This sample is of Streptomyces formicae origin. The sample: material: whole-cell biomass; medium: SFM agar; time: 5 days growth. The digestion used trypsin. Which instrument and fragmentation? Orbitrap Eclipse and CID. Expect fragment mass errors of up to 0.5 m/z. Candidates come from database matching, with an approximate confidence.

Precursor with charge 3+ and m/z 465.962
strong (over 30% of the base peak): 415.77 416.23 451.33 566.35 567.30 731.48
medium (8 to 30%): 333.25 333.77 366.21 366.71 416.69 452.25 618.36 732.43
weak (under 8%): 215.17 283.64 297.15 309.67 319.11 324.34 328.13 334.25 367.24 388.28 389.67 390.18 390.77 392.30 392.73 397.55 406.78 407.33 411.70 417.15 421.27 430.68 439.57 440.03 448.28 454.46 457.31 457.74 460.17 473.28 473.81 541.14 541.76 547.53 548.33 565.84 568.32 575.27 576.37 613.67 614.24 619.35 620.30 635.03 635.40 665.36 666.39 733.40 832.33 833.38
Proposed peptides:
* [TMTpro]-AIEIVDK[TMTpro]	99%
Elemental formula: C51[13C]14H112N10[15N]4O18 | Theoretical neutral mass: 1394.8630 Da | Matched intensity: 62% | Source protein: Hydroxypyruvate isomerase (KY5_6539c, A0A291QJ56) | Position in protein: 173-179 | Observed mass: 1394.864 Da | Stretches of unproven order: A1-I2
Labelled peaks: 415.77 -> b5^2; 566.35 -> y2; 567.30 -> y2+i; 731.48 -> b4; 451.33 -> y1; 366.21 -> b4^2; 333.25 -> y3^2; 732.43 -> b4+i; 618.36 -> b3; 452.25 -> y1+i; 619.35 -> b3+i; 665.36 -> y3; 548.33 -> y2-H2O; 473.28 -> b6^2; 454.46 -> y5^2